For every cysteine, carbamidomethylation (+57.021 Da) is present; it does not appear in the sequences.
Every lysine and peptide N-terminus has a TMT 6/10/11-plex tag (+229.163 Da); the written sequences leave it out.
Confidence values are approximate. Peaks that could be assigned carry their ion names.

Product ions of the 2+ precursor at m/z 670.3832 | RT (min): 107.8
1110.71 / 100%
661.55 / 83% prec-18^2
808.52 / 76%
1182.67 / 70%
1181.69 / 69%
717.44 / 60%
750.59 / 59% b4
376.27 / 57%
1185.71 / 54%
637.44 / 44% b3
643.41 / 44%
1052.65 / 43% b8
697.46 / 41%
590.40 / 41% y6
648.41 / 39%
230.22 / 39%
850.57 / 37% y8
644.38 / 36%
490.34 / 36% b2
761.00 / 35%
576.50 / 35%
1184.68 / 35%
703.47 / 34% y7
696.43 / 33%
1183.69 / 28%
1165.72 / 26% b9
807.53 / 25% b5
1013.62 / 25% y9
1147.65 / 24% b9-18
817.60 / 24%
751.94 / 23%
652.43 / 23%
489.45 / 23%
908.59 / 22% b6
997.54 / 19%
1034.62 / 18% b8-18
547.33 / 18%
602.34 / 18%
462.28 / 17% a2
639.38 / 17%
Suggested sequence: PYFLGTGSIR, secure
Elemental formula: C60[13C]4H99N14[15N]O16
Intensity explained: 34%
Bonds covered: 8 of 9
Species: Homo sapiens
Observed mass: 1338.752 Da
Stretches of unproven order: G7-S8

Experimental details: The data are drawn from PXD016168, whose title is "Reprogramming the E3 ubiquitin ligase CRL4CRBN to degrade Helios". Origin (species): Homo sapiens. Experimental condition: run type: fraction series; strain: Jurkat; material: cells; health: T-cell acute lymphoblastic leukemia cell line; time: 4 hours; tmt channels: vehicle (DMSO) x3, ALV1 1 µM, ALV2 1 µM; fraction: 16. The enzyme used for digestion was trypsin. Measured on Orbitrap Fusion Lumos (CID). Fragment m/z values are accurate only to about 0.5.